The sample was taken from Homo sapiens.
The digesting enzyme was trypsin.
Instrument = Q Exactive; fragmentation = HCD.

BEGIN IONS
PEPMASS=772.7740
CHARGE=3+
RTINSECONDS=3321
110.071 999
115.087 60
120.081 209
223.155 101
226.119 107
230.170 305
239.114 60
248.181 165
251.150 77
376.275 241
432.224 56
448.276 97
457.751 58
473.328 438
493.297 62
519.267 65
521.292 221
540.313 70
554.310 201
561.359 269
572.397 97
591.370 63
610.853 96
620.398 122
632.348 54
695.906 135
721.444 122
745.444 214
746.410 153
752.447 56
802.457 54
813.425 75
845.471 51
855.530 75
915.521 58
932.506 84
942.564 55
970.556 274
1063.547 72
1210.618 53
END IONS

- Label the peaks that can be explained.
  110.071 → immonium H
120.081 → immonium F
223.155 → internal-HI-CO
226.119 → internal-PQ
230.170 → whole tag
251.150 → internal-HI
432.224 → y3
448.276 → b2
519.267 → internal-PVGQH
554.310 → b8²⁺
561.359 → b3
610.853 → b9²⁺
632.348 → internal-PVGQHI
695.906 → b11²⁺
745.444 → b5
752.447 → b12²⁺
813.425 → y7
942.564 → a7
970.556 → b7

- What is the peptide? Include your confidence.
  (+229.16)-FALPSPQHILGLPVGQHIY
Conf.: high, 99%
Other possibilities: n/a

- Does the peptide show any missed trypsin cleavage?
  Missed sites: 0.

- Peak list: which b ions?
  b2, b3, b5, b7, b8, b9, b11 and b12.